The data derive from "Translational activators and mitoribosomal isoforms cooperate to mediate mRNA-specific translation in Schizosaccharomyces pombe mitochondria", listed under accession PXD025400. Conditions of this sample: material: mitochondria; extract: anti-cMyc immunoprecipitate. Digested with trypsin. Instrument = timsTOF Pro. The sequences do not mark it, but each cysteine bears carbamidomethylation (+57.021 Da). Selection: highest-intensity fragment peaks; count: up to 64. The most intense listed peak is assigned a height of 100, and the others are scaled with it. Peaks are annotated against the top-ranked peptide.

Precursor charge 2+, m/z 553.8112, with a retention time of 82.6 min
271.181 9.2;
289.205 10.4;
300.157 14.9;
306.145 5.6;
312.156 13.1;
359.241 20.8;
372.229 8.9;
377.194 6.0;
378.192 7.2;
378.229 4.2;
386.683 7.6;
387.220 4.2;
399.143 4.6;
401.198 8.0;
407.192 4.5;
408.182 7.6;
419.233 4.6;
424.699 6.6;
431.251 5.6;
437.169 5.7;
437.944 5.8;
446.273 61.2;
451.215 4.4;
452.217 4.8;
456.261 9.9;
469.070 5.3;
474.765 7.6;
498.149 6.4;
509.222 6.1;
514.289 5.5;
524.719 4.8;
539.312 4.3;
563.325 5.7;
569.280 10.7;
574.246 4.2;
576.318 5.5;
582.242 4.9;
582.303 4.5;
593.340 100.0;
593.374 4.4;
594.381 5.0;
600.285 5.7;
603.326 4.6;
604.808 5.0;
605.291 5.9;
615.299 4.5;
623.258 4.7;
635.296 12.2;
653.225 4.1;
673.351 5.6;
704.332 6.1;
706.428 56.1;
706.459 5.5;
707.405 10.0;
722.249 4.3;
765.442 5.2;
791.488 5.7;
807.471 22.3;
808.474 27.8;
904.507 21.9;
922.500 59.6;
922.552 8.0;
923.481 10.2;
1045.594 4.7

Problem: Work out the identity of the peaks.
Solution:
m/z 359.241: y3+ +AIR
m/z 446.273: y4+ +S
m/z 593.340: y5+ +F
m/z 706.428: y6+ +L
m/z 807.471: y7+ +T
m/z 922.500: y8+ +D
m/z 300.157: b3+ +ALD
m/z 401.198: b4+ +T
m/z 514.289: b5+ +L
m/z 271.181: y2-NH3+
m/z 576.318: y5-NH3+
m/z 306.145: int(FSA)
m/z 419.233: int(LFSA)

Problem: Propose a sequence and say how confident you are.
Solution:
* ALDTLFSAIR 99%

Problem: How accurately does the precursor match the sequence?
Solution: Compared with the calculated m/z (553.8139), the error amounts to -4.8 ppm.

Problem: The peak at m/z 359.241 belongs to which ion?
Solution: The peak at m/z 359.241 is assigned to y3+, which represents the last 3 residues (AIR), charge 1+.